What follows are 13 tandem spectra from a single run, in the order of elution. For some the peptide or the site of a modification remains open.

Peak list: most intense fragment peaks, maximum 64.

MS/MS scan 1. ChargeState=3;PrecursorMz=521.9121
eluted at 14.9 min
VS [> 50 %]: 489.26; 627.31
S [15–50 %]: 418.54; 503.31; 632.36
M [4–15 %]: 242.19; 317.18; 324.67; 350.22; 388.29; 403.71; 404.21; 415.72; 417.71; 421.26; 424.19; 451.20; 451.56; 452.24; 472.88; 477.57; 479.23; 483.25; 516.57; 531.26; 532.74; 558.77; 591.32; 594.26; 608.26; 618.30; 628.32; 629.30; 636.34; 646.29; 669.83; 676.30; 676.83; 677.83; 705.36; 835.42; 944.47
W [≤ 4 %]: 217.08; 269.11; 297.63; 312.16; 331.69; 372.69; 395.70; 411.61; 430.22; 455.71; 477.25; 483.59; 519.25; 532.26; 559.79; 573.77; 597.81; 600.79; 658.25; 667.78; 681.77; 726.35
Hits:
1) LVHATNS(ph)EEDIKK (98%)
Monoisotopic mass: 1562.7342 Da; Precursor error: -12.6 ppm; Matched intensity: 55%; Termini: one end was not made by the enzyme; Order taken from the database: L1-V2, T5-N6, S7-E8, I11-K13
Ions assigned:
350.22  b3
372.69  y6-NH3 2+
388.29  y3
415.72  y7-H3PO4 2+
417.71  b8-H3PO4 2+
421.26  b4
424.19  HATN internal
489.26  p-H3PO4 3+
503.31  y4
558.77  y10-H3PO4 2+
627.31  y11-H3PO4 2+
632.36  y5
636.34  b6
667.78  y11-NH3 2+
676.30  y11 2+
676.83  y12-H3PO4 2+
705.36  b7-H3PO4
944.47  y8-H3PO4

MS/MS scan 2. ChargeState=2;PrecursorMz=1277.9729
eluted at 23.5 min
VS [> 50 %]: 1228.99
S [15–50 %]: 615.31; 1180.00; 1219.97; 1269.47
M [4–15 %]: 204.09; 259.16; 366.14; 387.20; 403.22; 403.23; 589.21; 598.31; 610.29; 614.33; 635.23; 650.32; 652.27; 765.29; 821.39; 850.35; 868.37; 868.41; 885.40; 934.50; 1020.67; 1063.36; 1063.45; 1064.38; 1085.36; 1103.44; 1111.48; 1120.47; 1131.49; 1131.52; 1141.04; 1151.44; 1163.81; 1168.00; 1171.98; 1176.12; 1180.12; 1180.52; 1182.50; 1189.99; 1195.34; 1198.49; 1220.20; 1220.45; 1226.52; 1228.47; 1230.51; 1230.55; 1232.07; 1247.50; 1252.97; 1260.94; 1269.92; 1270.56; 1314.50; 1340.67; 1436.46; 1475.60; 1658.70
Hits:
1) RTEARS(ph)S(ph)DEENGPPSS(ph)PDLDR (70%)
2) RT(ph)EARS(ph)SDEENGPPSS(ph)PDLDR (5%)
3) RT(ph)EARSS(ph)DEENGPPSS(ph)PDLDR (5%)
4) other (20%)
Ions assigned (first sequence):
387.20  b3
403.23  y3
614.33  b5
615.31  y5
765.29  y6-NH3
850.35  b7-H3PO4
868.41  y8-H3PO4
1063.36  b8
1063.45  y9
1103.44  y10-NH3
1120.47  y10
1228.99  p-H3PO4 2+
1269.47  p-NH3 2+

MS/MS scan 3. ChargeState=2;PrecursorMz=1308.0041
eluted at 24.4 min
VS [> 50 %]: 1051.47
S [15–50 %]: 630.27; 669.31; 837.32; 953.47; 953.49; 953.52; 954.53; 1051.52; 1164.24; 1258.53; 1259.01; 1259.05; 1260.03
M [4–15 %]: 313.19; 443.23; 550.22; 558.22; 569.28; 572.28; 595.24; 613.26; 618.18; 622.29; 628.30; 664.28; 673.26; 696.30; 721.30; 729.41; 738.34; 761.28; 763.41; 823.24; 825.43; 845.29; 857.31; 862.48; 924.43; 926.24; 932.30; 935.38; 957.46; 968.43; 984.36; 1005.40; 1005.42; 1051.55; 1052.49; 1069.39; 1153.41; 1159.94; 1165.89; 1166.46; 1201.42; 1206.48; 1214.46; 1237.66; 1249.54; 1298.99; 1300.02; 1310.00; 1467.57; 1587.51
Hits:
1) VSTGDTSPC(cam)GTEEDSS(ph)PASPMHER via the M+1 peak (25%)
2) VSTGDTSPC(cam)GTEEDS(ph)SPASPMHER via the M+1 peak (15%)
3) VSTGDTSPC(cam)GTEEDSSPAS(ph)PMHER via the M+1 peak (10%)
4) VSTGDTS(ph)PC(cam)GTEEDSSPASPMHER via the M+1 peak (5%)
5) other (45%)
Ions assigned (first sequence):
630.27  b7-H2O
669.31  y5
738.34  y6-H2O
924.43  y8
1069.39  y19-NH3 2+
1214.46  y22 2+
1258.53  p-H3PO4 2+
1298.99  p-NH3 2+

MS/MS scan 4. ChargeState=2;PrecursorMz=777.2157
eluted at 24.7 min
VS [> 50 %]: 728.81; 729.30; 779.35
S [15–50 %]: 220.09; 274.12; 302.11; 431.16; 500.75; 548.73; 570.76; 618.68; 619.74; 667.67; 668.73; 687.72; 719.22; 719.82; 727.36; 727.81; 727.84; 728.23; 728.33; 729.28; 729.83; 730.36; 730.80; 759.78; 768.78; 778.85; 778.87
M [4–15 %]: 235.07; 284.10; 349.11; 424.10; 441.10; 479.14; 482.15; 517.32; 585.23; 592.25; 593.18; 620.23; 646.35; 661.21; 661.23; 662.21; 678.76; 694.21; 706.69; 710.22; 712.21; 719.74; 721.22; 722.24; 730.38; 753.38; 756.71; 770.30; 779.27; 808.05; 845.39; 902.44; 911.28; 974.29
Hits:
1) DWEDDS(ph)DEDM(ox)SN (75%)
2) other (25%)
Ions assigned:
220.09  y2
274.12  a2
284.10  b2-H2O
302.11  b2
431.16  b3
482.15  y4
593.18  y5-H2O
661.21  b5
728.23  p-H3PO4 2+
974.29  b8-H3PO4

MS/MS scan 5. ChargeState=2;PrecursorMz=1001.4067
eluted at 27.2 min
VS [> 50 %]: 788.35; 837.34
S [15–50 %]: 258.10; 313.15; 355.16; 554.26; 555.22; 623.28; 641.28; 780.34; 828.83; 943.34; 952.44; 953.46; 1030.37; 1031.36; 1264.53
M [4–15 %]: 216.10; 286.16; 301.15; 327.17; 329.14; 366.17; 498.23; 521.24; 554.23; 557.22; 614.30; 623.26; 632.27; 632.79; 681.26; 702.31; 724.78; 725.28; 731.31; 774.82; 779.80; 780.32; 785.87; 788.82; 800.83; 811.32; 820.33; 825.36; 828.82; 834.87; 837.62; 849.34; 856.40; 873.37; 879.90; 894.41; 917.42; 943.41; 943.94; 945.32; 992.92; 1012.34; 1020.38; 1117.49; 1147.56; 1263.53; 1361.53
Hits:
1) EGAAPQSPSFSGSEDSGS(ph)PK (80%)
2) EGAAPQSPSFSGSEDS(ph)GSPK (20%)
Ions assigned (first sequence):
216.10  QS internal
258.10  b3
301.15  a4
313.15  PQS internal
329.14  b4
554.26  b6
555.22  y5
623.28  b7-H2O
632.27  y13-H3PO4 2+
641.28  b7
681.26  y13 2+
724.78  y14 2+
779.80  y15-H2O 2+
788.35  y8-H3PO4
788.82  y15 2+
825.36  b9
828.82  y16-NH3 2+
837.34  y16 2+
943.34  y9
952.44  p-H3PO4 2+
1030.37  y10
1263.53  y13-H3PO4
1361.53  y13

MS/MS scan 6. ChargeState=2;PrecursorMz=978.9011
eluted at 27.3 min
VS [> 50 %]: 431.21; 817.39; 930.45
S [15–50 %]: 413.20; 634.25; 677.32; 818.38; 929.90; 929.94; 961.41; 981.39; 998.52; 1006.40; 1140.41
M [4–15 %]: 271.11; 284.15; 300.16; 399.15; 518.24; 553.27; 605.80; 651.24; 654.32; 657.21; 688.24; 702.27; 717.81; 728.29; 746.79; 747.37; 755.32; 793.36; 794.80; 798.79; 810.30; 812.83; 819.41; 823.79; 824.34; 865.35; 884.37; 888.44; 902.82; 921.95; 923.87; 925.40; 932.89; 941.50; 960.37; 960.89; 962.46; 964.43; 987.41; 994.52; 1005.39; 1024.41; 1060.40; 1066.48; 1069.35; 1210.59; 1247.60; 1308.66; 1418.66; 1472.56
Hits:
1) EDKS(ph)PSEESAPTTSPESV (55%)
2) EDKSPS(ph)EESAPTTSPESV (20%)
3) EDKSPSEES(ph)APTTSPESV (10%)
4) other (15%)
Ions assigned (first sequence):
413.20  y4-H2O
431.21  y4
518.24  y5
755.32  b7-H3PO4
817.39  y8
884.37  b8-H3PO4
888.44  y9
929.90  p-H3PO4 2+
1069.35  b9
1140.41  b10

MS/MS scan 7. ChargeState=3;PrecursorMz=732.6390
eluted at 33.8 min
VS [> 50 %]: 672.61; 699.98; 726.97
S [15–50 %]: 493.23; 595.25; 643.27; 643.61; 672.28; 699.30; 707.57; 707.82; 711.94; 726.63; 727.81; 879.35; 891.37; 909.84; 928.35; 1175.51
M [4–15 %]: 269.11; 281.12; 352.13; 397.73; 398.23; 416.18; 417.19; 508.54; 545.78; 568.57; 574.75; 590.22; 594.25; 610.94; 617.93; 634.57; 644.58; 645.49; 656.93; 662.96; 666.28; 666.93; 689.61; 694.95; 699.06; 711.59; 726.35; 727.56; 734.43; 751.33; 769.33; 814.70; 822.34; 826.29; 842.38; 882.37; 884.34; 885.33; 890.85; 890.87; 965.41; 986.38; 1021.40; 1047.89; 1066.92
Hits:
1) LNLSHS(ph)ETNVHDESHFSY (30%)
2) LNLS(ph)HSETNVHDESHFSY (15%)
3) LNLSHSET(ph)NVHDESHFSY (10%)
4) other (45%)
Ions assigned (first sequence):
269.11  y2
416.18  y3
656.93  y16 3+
699.98  p-H3PO4 3+
726.63  p-H2O 3+
726.97  p-NH3 3+
769.33  y6
822.34  b14 2+
879.35  y15-H3PO4 2+
884.34  y7
890.87  b15 2+
928.35  y15 2+
1021.40  y8
1175.51  b10

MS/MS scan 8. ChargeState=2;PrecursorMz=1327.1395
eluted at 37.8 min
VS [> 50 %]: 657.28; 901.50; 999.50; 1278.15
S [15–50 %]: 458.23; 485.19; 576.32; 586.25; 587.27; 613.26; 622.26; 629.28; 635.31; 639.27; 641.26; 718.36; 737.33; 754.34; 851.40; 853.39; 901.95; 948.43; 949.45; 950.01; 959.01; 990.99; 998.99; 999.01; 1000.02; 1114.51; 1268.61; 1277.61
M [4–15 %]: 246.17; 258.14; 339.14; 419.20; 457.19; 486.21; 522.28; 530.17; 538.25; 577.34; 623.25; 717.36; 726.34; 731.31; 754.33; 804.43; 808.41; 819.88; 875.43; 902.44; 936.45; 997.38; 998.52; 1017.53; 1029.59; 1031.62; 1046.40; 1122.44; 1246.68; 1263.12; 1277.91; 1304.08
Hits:
1) PNSGETAPPPPSPVS(ph)EKPLDTISQK (50%)
2) PNSGETAPPPPS(ph)PVSEKPLDTISQK (40%)
Ions assigned (first sequence):
258.14  y2-NH3
339.14  b4-NH3
485.19  b5
586.25  b6
639.27  b7-H2O
657.28  b7
726.34  a8
754.34  b8
804.43  y15-H3PO4 2+
851.40  b9
901.50  y8
901.95  y16 2+
948.43  b10
950.01  y18-H3PO4 2+
999.01  y18 2+
1029.59  y9
1114.51  b12-H2O
1278.15  p-H3PO4 2+

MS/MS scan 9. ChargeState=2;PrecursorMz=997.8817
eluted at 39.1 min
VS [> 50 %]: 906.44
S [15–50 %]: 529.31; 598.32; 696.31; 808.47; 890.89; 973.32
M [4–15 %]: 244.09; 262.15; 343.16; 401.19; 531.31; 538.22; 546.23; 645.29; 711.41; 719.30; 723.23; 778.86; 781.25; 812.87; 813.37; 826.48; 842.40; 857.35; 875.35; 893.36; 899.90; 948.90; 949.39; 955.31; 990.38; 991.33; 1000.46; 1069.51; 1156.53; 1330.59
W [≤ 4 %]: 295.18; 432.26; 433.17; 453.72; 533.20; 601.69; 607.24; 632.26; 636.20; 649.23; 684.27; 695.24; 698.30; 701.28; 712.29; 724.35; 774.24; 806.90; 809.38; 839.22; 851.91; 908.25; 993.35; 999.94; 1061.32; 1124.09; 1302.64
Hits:
1) SSS(ph)VGS(ph)SSSYPIS(ph)PAVSR (40%)
2) S(ph)SSVGS(ph)SSSYPIS(ph)PAVSR (30%)
3) SS(ph)SVGS(ph)SSSYPIS(ph)PAVSR (15%)
4) other (15%)
Ions assigned (first sequence):
244.09  b3-H3PO4
262.15  y2
343.16  b4-H3PO4
432.26  y4
529.31  y5
546.23  PIS(ph)PA internal
598.32  y6-H3PO4
645.29  PIS(ph)PAV internal
696.31  y6
711.41  y7-H3PO4
808.47  y8-H3PO4
809.38  y7
839.22  b8
906.44  y8
948.90  p-H3PO4 2+
949.39  p-H3PO4 2+ isotope
991.33  b10-H3PO4
1069.51  y9
1156.53  y10
1330.59  y12

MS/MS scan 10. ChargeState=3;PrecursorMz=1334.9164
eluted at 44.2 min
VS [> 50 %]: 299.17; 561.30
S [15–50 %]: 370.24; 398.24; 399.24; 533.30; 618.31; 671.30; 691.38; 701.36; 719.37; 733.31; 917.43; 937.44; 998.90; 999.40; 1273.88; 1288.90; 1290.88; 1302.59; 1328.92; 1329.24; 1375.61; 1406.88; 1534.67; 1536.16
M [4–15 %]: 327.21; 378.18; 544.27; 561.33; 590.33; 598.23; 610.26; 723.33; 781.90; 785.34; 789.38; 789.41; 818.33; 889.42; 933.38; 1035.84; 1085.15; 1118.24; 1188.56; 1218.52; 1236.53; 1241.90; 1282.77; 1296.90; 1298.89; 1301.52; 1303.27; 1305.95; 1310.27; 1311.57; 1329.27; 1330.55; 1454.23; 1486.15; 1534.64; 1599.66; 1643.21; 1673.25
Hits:
1) AINVYGTSEPSQESELTTVGEKPEEPKDEVEVS(ph)DDD (55%)
2) other (45%)
Ions assigned:
299.17  b3
370.24  a4
398.24  b4
533.30  a5
544.27  b5-NH3
561.30  b5
590.33  a6
618.31  b6
691.38  a7
701.36  b7-H2O
719.37  b7
789.38  b8-NH3
917.43  b9-H2O
998.90  y17 2+
999.40  y17 2+ isotope
1328.92  p-H2O 3+
1329.24  p-NH3 3+
1486.15  y26 2+
1534.64  y27 2+

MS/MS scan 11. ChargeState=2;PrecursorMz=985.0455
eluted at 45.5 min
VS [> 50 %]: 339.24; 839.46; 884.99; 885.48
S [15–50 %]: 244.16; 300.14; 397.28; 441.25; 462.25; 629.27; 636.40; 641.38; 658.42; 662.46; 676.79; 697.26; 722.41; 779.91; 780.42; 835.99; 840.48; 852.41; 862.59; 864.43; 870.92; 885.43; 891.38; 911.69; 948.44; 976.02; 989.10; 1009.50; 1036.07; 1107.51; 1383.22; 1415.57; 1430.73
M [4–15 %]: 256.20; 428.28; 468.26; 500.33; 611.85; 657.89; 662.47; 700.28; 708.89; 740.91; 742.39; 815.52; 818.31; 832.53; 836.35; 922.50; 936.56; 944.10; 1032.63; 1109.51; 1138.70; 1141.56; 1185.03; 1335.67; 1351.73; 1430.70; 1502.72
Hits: unidentified

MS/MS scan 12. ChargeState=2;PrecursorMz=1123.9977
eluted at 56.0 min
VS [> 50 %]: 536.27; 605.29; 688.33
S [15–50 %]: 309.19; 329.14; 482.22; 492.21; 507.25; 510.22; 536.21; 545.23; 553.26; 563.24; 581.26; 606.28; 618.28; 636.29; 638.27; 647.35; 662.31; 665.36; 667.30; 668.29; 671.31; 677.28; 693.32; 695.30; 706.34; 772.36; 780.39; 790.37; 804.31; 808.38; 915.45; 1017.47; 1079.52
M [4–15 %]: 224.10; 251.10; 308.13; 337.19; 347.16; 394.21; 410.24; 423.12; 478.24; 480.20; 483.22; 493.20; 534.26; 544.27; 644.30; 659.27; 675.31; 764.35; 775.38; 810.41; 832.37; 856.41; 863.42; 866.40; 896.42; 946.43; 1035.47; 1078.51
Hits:
1) TTSGYAGGLSSAYGGLTS(ph)PGLSY (85%)
2) other (15%)
Monoisotopic mass: 2245.9780 Da; Precursor error: +1.3 ppm; Matched intensity: 46%; Termini: one end was not made by the enzyme; Order taken from the database: T1-G4, S10-L16, T17-S18, P19-Y23
Ions assigned:
251.10  y2-H2O
329.14  b4-H2O
347.16  b4
423.12  TS(ph)PG internal
482.22  a5
492.21  b5-H2O
510.22  b5
536.27  y5
553.26  a6
563.24  b6-H2O
581.26  b6
605.29  y6-H3PO4
638.27  b7
667.30  a8
677.28  b8-H2O
695.30  b8
706.34  y7-H3PO4
780.39  a9
790.37  b9-H2O
804.31  y7
808.38  b9
1035.47  b12-H2O

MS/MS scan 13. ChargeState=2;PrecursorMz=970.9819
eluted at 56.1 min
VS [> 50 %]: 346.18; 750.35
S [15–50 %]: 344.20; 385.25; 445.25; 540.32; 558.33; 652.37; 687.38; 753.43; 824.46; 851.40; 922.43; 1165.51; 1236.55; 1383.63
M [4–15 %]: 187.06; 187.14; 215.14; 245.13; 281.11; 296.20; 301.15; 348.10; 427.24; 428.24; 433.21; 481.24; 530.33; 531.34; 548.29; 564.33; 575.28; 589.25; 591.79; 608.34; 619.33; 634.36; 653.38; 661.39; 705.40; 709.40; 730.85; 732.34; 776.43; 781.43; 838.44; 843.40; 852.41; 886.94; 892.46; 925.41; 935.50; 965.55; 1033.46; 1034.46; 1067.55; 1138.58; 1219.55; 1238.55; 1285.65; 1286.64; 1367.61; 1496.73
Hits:
1) TIMVLFADQATPTS(ph)PIR (98%)
Monoisotopic mass: 1939.9479 Da; Precursor error: +0.7 ppm; Matched intensity: 72%; Termini: one end was not made by the enzyme; Order taken from the database: T1-I2, D8-Q9, P12-S14, P15-R17
Ions assigned:
187.14  a2
215.14  b2
245.13  IM internal
344.20  IMV internal
346.18  b3
385.25  y3
427.24  b4-H2O
445.25  b4
530.33  a5
540.32  b5-H2O
558.33  b5
652.37  y6-H3PO4
687.38  b6-H2O
705.40  b6
732.34  y6-H2O
750.35  y6
753.43  y7-H3PO4
776.43  b7
824.46  y8-H3PO4
851.40  y7
922.43  y8
1033.46  y9-NH3
1034.46  y9-NH3 isotope
1067.55  y10-H3PO4
1138.58  y11-H3PO4
1165.51  y10
1219.55  y11-NH3
1236.55  y11
1285.65  y12-H3PO4
1383.63  y12
1496.73  y13

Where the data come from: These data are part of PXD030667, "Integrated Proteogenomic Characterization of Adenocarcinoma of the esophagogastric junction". In terms of species, the sample is from Homo sapiens. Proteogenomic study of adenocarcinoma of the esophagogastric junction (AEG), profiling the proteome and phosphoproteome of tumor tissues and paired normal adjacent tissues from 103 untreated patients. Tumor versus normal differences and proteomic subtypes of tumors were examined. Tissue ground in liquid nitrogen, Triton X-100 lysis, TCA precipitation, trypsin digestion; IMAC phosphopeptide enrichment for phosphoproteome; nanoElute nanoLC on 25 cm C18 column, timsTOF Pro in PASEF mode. Protease for the digest: trypsin.